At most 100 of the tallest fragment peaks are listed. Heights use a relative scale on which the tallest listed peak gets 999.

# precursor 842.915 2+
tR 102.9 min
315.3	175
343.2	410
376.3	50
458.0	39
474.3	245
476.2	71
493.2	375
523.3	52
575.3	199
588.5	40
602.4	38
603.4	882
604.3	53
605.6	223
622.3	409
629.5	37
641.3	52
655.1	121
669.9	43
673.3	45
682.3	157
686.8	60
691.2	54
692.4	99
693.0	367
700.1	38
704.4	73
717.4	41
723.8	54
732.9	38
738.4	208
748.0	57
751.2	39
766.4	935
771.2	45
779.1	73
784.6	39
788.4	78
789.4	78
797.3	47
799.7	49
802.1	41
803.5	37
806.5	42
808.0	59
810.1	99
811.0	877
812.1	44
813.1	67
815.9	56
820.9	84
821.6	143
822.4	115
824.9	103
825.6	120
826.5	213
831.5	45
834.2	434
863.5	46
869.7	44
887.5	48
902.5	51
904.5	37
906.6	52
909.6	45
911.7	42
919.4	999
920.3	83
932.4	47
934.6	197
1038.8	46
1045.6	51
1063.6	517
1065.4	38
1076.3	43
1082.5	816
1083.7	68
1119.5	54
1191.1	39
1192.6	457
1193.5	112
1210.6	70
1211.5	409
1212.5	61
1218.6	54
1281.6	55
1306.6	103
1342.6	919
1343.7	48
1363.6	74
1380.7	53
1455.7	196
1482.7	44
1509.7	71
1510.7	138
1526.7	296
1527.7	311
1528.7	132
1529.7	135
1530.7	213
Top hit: (tmt)-LMEYPAEENGFR
Confidence: almost certain
Close rivals: none in contention
Modifications: a TMT 6/10/11-plex tag on the N-terminus
Molecular formula: C72[13C]4H114N17[15N]O23S
Calculated monoisotopic mass: 1683.8129 Da
Matched intensity: 59%
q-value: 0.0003
Protein: Autophagy protein 5 (ATG5, Q9H1Y0)
Position in protein: 172-183
Protein's organism: Homo sapiens
Precursor neutral mass: 1683.815 Da
Explained peaks:
315.3 → a1
343.2 → b1
376.3 → y6^2
474.3 → b2
476.2 → y4-17
493.2 → y4
575.3 → a3
603.4 → b3
622.3 → y5
738.4 → a4
766.4 → b4
822.4 → y7
834.2 → p-18^2
863.5 → b5
919.4 → y8
920.3 → y8 M+1
934.6 → b6
1045.6 → b7-18
1063.6 → b7
1082.5 → y9
1083.7 → y9 M+1
1192.6 → b8
1211.5 → y10
1212.5 → y10 M+1
1306.6 → b9
1342.6 → y11
1343.7 → y11 M+1
1482.7 → a11
1510.7 → b11

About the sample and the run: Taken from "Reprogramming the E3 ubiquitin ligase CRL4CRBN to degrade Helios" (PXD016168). The sample material stems from Homo sapiens. Experimental condition: run type: fraction series; strain: Jurkat; material: cells; health: T-cell acute lymphoblastic leukemia cell line; time: 4 hours; tmt channels: vehicle (DMSO) x3, ALV1 1 µM, ALV2 1 µM; fraction: 7. The proteins were cleaved with trypsin. MS/MS on Orbitrap Fusion Lumos, fragmentation by CID. Fragment masses are of low resolution, good to about 0.5 m/z.